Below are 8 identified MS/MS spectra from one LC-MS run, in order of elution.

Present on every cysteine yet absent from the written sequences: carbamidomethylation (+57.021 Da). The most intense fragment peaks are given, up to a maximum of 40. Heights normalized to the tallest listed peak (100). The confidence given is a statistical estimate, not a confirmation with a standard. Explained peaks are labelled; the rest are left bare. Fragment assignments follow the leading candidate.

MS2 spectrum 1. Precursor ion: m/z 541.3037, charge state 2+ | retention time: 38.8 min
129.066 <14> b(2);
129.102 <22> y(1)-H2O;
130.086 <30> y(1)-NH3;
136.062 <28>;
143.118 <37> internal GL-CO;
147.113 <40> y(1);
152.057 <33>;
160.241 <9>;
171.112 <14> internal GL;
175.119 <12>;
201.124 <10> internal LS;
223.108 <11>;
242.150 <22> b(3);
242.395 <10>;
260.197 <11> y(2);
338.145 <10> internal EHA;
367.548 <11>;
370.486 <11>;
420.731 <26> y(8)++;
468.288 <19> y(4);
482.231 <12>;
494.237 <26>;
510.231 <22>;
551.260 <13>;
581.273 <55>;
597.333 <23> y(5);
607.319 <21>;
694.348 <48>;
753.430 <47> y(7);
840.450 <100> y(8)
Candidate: AGLSGVEHAIK
Certainty: confident

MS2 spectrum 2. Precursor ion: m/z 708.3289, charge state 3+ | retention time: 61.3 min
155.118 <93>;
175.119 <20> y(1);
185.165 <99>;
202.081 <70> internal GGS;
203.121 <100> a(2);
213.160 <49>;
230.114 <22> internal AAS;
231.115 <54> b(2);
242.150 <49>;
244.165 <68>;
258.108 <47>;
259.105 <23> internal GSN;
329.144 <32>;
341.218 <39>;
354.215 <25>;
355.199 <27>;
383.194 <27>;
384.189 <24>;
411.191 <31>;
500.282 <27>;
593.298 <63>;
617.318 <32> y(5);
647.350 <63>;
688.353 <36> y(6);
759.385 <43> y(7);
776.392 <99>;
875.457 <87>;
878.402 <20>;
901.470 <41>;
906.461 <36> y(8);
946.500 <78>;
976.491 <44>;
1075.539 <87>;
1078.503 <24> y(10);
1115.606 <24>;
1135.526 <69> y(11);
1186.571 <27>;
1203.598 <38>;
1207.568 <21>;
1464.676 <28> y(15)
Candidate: VMAGGSGVGSNAGGDFAASHFAR
Certainty: probable

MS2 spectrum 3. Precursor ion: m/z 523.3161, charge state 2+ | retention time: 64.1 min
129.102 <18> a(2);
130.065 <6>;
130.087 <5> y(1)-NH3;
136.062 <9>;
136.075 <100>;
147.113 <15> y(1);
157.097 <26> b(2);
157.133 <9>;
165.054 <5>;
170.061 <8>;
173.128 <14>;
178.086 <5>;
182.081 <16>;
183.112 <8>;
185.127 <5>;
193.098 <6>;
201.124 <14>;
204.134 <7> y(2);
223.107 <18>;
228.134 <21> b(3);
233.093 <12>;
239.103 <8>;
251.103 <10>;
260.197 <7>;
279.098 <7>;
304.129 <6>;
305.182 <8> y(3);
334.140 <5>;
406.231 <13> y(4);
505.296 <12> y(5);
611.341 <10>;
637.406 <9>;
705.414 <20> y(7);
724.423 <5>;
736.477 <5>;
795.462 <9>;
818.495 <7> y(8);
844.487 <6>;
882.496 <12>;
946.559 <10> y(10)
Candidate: VGALSIVTTGK
Certainty: confident

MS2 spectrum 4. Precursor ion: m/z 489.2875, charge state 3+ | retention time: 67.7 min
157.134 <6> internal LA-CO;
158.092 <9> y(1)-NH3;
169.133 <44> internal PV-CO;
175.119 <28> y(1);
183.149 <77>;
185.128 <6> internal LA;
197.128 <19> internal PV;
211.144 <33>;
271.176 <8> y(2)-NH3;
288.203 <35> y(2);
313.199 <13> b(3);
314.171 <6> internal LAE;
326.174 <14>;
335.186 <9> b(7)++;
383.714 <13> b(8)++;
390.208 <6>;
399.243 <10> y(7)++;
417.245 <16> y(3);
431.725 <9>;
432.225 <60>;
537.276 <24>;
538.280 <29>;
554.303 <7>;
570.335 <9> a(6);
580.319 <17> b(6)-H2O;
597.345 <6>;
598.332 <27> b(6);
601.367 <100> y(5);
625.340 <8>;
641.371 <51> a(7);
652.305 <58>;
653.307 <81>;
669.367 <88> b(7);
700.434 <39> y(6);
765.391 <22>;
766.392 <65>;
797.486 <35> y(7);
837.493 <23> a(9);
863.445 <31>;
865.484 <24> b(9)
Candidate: GVRPSTAPVLAELR
Certainty: confident
Likely also present: LPIDFTNR (2+, m/z 488.27): b(2) 211.14, y(3) 390.21, y(4) 537.28, y(5) 652.31, y(6) 765.39

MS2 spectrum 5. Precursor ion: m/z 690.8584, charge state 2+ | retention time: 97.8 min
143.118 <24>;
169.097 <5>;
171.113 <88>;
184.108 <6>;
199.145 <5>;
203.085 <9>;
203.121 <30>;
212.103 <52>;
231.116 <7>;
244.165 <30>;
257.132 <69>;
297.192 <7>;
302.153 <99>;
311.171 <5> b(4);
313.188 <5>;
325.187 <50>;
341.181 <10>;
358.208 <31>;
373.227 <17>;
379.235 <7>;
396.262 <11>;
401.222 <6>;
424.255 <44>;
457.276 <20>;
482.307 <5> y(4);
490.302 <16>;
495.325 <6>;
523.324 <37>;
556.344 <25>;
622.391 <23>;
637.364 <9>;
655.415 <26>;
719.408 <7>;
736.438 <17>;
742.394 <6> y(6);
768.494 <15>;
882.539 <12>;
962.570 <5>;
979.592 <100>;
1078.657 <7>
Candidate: AAAPAWAEMPPLR
Certainty: probable
Likely also present: VAMVPNIVVVNPK (2+, m/z 690.41): b(2) 171.11, y(2) 244.17, b(3) 302.15, y(3) 358.21, b(4) 401.22, y(4) 457.28, y(5) 556.34, y(6) 655.42, y(7) 768.49, y(8) 882.54, y(9) 979.59, y(10) 1078.66

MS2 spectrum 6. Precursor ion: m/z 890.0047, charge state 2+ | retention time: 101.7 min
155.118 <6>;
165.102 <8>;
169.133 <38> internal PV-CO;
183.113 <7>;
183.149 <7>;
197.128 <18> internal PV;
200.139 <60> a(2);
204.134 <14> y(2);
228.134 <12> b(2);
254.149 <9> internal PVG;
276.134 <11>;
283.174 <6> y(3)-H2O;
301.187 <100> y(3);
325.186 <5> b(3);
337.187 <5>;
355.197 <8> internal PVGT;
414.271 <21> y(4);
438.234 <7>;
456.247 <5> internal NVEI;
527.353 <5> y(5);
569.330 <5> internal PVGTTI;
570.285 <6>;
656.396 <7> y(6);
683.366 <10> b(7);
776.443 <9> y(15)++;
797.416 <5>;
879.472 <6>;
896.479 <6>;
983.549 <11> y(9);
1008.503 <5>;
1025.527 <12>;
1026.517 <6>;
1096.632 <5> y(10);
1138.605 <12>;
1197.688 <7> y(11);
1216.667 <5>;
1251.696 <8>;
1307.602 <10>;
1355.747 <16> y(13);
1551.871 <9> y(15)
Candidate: NIPVGTTINNVEILPGK
Certainty: confident

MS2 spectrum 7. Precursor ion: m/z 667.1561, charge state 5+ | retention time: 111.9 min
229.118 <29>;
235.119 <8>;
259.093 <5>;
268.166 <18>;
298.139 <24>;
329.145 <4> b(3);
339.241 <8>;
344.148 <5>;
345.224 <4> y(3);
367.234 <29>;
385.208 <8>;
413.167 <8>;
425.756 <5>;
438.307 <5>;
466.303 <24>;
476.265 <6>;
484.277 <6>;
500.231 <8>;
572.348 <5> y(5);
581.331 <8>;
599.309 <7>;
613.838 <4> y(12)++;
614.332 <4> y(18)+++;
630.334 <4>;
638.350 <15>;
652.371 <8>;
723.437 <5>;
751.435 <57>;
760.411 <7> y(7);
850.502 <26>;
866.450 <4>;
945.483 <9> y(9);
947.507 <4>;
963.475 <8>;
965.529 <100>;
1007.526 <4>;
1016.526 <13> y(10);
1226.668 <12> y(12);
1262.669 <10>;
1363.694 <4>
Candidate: AEQFVQPHVALVGDAAHVVHPLAGQGMNLGLR
Certainty: probable

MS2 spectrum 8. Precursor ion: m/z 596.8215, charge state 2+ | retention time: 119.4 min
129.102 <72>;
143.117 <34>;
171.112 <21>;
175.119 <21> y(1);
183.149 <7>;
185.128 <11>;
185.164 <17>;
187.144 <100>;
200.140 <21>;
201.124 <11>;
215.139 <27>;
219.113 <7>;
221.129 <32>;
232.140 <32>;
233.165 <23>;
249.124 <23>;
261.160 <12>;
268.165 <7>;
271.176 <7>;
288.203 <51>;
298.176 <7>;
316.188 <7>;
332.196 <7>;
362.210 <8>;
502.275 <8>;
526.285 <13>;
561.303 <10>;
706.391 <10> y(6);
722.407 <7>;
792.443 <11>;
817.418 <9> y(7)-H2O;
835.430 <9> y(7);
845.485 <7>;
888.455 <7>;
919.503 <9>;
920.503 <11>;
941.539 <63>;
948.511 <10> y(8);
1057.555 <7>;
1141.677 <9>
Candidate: FPLEVFDAVR
Certainty: probable

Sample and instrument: Organism: Cupriavidus metallidurans CH34. The sample: medium: Tris-buffered mineral salt medium with sodium gluconate. Digestion protease: trypsin. Fragmentation by HCD; spectra measured on Orbitrap Exploris 480.